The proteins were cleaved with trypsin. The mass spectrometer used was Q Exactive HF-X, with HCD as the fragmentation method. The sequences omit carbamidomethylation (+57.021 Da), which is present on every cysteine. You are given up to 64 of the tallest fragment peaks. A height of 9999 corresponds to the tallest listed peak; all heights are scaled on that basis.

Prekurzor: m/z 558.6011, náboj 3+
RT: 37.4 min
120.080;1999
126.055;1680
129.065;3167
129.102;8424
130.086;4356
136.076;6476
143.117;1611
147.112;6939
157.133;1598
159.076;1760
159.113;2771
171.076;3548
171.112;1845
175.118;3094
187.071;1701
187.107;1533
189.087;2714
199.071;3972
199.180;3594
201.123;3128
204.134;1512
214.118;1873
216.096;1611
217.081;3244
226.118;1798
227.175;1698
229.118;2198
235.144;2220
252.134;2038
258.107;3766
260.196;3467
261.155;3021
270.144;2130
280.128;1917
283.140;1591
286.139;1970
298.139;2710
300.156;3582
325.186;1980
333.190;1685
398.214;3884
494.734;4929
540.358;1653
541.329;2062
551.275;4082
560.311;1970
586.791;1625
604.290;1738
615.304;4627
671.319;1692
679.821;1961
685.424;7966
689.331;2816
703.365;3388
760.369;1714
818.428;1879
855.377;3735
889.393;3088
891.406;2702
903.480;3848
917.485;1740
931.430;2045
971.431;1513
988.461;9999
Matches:
1) ESVEGAIGGNAYQHNK 0.99
Mods: none | Chemical formula: C70H108N22O26 | Mass error: +0.6 ppm | Intensity explained: 47% | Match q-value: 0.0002 | Observed mass: 1672.781 Da | Order not fixed by the main ion series: E1-S2, G9-N10, Y12-Q13
Peak identities: 129.10: y1-H2O+, 130.09: y1-NH3+, 136.08: imm(Y), 147.11: y1+, 189.09: a2+, 199.07: b2-H2O+, 217.08: b2+, 258.11: EGA internal, 261.16: y2+, 286.14: VEG internal, 298.14: b3-H2O+, 398.21: y3+, 494.73: y9++, 551.28: y10++, 586.79: y11++, 615.30: y12++, 671.32: y13-NH3++, 679.82: y13++, 689.33: y5+, 760.37: y6+, 931.43: y8+, 971.43: y9-NH3+, 988.46: y9+